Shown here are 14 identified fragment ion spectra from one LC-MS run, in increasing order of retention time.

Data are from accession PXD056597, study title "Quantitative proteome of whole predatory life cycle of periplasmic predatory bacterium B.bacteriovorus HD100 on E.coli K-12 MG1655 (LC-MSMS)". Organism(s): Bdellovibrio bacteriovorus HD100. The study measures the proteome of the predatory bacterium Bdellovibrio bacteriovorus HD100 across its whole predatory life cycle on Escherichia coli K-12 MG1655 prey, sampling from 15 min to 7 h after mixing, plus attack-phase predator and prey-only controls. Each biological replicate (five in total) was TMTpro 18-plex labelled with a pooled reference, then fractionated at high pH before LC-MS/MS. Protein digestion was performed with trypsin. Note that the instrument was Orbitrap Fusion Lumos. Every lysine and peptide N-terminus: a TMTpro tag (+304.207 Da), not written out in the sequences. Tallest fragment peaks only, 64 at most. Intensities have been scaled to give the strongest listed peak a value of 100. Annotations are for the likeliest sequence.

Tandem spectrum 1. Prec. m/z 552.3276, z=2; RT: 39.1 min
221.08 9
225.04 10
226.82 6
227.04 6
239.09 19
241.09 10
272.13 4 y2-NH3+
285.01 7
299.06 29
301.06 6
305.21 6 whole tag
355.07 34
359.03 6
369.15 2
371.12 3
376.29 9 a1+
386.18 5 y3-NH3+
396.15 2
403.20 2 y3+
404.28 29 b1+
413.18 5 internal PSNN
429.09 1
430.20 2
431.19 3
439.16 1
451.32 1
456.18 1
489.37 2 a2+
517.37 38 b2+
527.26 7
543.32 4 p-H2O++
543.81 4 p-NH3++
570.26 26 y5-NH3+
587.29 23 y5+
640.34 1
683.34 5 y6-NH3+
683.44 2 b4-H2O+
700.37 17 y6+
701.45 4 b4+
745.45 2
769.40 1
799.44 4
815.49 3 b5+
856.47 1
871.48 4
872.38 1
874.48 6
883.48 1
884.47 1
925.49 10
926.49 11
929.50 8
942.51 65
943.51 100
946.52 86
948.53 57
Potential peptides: {"VIPSNNR": "95%"}
Precursor mass error: -1.2 ppm; Species: Bdellovibrio bacteriovorus

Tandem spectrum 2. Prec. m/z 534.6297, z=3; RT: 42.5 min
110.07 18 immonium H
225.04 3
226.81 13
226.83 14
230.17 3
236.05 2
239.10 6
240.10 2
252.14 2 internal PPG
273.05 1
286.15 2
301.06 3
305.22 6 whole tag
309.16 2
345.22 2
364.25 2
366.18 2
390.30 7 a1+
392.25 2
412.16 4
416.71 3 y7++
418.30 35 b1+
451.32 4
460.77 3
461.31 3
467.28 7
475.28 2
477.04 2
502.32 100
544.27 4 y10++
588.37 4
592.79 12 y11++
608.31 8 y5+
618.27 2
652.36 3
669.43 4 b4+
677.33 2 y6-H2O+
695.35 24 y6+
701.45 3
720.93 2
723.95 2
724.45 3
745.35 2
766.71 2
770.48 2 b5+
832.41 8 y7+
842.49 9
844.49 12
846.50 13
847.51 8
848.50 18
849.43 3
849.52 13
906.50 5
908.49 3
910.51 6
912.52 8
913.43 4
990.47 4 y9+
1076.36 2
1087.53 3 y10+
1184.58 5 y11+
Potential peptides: {"IPPGTHSGQTFR": "99%"}
Precursor mass error: +1.6 ppm; Species: Bdellovibrio bacteriovorus

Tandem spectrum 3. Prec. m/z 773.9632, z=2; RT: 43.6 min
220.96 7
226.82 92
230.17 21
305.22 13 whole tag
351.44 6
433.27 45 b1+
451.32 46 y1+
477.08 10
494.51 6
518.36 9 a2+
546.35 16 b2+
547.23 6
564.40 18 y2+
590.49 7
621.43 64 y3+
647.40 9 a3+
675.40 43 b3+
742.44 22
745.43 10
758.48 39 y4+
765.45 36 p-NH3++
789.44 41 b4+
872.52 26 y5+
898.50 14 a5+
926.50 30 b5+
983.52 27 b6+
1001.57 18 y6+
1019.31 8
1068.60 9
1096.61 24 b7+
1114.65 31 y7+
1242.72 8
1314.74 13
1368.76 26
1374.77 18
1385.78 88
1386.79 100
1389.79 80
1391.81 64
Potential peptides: {"QLENHGLK": "99%"}
Precursor mass error: -0.4 ppm; Species: Bdellovibrio bacteriovorus

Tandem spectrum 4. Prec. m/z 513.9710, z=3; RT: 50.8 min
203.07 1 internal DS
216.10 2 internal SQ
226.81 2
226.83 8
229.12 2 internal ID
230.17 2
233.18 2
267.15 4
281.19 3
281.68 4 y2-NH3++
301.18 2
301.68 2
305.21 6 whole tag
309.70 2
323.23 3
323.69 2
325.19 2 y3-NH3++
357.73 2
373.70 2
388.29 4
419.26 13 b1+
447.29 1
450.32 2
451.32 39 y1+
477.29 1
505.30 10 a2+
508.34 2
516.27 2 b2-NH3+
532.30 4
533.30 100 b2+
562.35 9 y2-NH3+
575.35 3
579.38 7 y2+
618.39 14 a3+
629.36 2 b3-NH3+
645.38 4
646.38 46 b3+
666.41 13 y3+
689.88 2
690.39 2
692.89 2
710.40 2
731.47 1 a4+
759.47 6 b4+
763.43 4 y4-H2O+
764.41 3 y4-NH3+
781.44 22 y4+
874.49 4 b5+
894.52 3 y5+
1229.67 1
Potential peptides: {"NNLIDSQK": "99%"}
Precursor mass error: -0.1 ppm; Species: Bdellovibrio bacteriovorus

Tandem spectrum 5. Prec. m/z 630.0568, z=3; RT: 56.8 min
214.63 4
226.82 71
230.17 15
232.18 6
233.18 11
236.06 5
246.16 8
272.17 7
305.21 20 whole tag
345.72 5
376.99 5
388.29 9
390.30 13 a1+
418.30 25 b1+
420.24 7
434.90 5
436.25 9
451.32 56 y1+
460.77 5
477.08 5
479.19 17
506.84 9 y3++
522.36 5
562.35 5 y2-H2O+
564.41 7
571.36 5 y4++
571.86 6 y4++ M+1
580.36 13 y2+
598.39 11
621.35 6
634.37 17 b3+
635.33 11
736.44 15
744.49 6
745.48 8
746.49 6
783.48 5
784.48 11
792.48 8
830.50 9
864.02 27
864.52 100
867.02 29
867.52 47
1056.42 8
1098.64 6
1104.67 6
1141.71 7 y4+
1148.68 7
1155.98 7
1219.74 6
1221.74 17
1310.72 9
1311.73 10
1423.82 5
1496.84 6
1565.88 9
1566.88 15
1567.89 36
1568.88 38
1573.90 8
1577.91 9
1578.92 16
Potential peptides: {"ISEIEKEK": "99%"}
Precursor mass error: -0.7 ppm; Species: Bdellovibrio bacteriovorus

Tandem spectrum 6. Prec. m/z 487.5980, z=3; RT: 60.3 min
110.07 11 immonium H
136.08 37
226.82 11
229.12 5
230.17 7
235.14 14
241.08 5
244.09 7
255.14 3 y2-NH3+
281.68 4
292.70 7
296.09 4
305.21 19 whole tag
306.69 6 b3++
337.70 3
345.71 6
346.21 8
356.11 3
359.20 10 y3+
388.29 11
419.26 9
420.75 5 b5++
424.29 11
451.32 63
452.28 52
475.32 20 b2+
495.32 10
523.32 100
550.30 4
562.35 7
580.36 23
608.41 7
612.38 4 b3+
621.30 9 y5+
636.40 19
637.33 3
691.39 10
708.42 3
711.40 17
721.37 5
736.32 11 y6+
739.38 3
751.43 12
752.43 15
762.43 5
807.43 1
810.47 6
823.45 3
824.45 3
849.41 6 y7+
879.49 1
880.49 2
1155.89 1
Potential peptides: {"LGHLDFDSPR": "90%"}
Precursor mass error: -1.5 ppm; Species: Bdellovibrio bacteriovorus
Probably co-isolated: FAIDQEK, 3+, precursor 486.95. Ions: y1+ 451.32, b2+ 523.32, y2+ 580.36, b3+ 636.40, y3+ 708.42, b4+ 751.43, y4+ 823.45, b5+ 879.49

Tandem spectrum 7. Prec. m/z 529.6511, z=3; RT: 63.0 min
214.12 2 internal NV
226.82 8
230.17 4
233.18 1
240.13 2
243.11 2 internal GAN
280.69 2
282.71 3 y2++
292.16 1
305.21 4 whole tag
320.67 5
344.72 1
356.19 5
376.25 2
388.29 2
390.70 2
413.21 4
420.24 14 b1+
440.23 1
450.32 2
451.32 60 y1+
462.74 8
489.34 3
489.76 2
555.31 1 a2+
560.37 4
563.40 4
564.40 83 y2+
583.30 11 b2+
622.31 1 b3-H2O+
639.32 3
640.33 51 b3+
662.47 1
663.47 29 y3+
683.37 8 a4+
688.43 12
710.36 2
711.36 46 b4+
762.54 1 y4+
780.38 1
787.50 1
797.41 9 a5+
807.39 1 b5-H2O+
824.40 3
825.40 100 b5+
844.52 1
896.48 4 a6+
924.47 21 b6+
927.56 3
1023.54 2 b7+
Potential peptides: {"DYGANVVLK": "99%"}
Precursor mass error: -0.6 ppm; Species: Bdellovibrio bacteriovorus

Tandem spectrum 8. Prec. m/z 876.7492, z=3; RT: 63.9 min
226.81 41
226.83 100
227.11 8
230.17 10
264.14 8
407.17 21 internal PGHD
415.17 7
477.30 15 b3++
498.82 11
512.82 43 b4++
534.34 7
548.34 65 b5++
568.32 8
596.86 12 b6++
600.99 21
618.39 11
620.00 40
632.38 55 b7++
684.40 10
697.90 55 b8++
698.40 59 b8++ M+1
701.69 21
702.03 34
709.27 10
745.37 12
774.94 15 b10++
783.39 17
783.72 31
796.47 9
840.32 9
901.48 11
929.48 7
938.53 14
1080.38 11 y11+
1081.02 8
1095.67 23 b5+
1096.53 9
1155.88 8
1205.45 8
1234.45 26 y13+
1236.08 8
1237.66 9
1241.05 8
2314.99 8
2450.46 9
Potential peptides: {"KESAAPAMPGHDGMGGMGGMM": "90%"}
Precursor mass error: -1.0 ppm; Species: Bdellovibrio bacteriovorus

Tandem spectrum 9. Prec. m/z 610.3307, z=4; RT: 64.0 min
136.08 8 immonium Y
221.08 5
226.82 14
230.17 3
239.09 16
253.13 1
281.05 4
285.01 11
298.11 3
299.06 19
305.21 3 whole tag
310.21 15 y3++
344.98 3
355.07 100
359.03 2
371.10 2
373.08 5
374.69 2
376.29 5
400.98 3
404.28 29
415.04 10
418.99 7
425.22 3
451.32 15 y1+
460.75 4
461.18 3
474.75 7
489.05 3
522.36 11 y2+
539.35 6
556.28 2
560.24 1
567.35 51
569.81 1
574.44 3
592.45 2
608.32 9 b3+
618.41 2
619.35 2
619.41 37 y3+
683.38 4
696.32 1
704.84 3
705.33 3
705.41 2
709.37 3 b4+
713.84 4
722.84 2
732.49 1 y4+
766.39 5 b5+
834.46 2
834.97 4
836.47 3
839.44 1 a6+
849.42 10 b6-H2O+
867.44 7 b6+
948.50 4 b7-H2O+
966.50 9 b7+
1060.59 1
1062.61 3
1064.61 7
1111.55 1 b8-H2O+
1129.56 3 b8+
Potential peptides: {"STDTGTVYNNSVYIPAK": "99%"}
Precursor mass error: -2.0 ppm; Species: Bdellovibrio bacteriovorus

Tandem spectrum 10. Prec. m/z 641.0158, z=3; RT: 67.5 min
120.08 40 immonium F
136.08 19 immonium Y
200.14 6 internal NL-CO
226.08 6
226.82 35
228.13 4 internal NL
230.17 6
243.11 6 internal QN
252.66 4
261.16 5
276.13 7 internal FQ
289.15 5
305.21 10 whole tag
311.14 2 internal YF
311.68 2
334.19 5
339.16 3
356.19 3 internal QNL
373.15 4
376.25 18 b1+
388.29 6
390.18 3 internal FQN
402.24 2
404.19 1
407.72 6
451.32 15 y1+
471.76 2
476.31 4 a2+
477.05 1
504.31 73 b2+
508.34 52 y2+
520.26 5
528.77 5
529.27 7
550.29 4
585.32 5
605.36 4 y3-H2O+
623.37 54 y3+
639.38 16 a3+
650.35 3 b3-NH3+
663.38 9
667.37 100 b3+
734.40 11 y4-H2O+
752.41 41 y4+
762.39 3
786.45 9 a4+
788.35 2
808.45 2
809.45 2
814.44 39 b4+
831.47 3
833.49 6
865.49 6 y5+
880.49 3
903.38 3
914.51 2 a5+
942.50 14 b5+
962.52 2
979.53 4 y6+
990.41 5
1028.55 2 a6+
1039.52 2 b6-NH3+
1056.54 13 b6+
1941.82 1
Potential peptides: {"AQYFQNLEDGK": "99%"}
Precursor mass error: +0.9 ppm; Species: Bdellovibrio bacteriovorus

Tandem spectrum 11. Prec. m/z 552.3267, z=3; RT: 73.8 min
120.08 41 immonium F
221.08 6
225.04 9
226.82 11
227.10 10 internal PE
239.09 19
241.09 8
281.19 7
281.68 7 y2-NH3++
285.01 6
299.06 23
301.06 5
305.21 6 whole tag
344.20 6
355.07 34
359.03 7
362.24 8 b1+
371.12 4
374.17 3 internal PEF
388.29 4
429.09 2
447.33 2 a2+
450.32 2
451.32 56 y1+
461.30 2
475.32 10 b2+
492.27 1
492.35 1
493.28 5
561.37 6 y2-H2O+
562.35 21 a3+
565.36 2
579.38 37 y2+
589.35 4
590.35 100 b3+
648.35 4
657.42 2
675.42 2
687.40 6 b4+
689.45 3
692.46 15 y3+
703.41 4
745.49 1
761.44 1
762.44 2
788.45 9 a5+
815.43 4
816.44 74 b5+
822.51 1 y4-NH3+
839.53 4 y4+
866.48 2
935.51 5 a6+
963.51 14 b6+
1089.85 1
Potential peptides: {"GLDPEFLQK": "99%"}
Precursor mass error: -0.3 ppm; Species: Bdellovibrio bacteriovorus

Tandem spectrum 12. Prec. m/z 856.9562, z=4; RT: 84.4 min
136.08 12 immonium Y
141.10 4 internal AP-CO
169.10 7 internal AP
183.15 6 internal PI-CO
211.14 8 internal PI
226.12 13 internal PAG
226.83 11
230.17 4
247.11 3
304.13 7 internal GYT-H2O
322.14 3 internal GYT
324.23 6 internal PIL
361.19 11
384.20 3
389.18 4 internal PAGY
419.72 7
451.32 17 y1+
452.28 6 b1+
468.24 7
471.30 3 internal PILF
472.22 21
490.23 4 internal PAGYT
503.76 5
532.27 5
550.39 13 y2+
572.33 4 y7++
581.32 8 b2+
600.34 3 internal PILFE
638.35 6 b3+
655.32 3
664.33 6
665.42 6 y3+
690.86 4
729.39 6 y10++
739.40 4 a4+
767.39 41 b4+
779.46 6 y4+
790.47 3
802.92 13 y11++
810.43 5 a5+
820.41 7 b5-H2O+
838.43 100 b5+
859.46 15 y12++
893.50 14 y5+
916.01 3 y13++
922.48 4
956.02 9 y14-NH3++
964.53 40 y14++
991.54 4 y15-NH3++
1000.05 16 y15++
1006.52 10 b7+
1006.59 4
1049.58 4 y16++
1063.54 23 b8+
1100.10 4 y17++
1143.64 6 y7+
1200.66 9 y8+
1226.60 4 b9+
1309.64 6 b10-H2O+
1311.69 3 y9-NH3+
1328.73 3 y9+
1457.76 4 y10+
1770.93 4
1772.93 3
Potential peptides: {"FEGEAPAGYTVAPILFEQGHLNNDVK": "99%"}
Precursor mass error: -0.1 ppm; Species: Bdellovibrio bacteriovorus

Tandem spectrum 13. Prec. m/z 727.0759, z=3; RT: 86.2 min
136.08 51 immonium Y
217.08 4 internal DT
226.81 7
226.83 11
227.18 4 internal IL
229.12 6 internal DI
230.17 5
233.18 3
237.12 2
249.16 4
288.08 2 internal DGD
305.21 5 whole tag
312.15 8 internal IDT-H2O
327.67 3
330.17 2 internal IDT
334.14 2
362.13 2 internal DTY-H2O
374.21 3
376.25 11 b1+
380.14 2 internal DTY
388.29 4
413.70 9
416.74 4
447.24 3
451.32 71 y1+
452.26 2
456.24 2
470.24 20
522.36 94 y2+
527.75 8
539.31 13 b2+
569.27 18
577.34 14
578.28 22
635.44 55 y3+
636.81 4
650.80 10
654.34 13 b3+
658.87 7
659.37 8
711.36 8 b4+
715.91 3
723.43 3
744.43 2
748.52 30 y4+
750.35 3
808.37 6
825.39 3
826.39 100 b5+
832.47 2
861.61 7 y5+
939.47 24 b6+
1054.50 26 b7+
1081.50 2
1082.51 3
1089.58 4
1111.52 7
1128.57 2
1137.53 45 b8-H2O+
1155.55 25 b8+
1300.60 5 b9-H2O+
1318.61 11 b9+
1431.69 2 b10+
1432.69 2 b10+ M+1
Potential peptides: {"AYDGDIDTYILLAK": "99%"}
Precursor mass error: -0.5 ppm; Species: Bdellovibrio bacteriovorus

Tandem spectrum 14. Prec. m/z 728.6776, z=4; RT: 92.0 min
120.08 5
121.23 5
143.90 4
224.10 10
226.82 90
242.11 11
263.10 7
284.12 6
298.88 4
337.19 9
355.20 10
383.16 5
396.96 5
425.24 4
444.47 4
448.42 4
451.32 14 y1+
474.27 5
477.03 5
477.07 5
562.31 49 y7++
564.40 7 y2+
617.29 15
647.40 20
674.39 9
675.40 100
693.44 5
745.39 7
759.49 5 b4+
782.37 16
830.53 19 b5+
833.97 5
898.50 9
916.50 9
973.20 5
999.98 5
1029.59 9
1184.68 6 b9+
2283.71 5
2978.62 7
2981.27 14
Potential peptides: {"LLLDAPEGAVPVPVLDESVELK": "90%"}
Precursor mass error: -0.1 ppm; Species: Bdellovibrio bacteriovorus